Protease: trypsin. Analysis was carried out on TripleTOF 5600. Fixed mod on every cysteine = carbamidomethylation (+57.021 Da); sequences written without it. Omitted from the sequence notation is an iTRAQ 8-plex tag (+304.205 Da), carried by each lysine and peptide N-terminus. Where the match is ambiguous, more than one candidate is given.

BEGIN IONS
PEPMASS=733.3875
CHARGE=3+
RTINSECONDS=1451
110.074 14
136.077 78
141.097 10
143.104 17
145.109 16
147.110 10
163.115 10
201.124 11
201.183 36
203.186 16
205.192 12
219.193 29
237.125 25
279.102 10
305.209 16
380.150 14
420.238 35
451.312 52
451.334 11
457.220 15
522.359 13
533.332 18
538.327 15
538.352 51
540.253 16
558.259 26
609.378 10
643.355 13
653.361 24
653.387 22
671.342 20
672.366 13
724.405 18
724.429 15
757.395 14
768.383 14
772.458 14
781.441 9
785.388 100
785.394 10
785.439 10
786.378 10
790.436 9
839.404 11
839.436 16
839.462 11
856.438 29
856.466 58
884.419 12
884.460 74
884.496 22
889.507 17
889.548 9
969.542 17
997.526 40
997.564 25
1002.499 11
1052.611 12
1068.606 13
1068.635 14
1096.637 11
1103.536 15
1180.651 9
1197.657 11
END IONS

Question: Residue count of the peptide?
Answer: A total of 15 residues.

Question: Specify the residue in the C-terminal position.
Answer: K, that is, lysine.

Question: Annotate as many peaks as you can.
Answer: 451.312 y1+ +K | 522.359 y2+ +A | 609.378 y3+ +S | 724.405 y4+ +D | 781.441 y5+ +G | 420.238 b1+ +N[Deamidated] | 533.332 b2+ +L | 1052.611 b7+ | 772.458 b5-H2O+ | 1197.657 b8-H2O+ | 136.077 immonium Y

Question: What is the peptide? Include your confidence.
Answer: N[Deamidated]LIGSVYYSDGDSAK
Estimated confidence: confident, 99%
Alternative assignments: none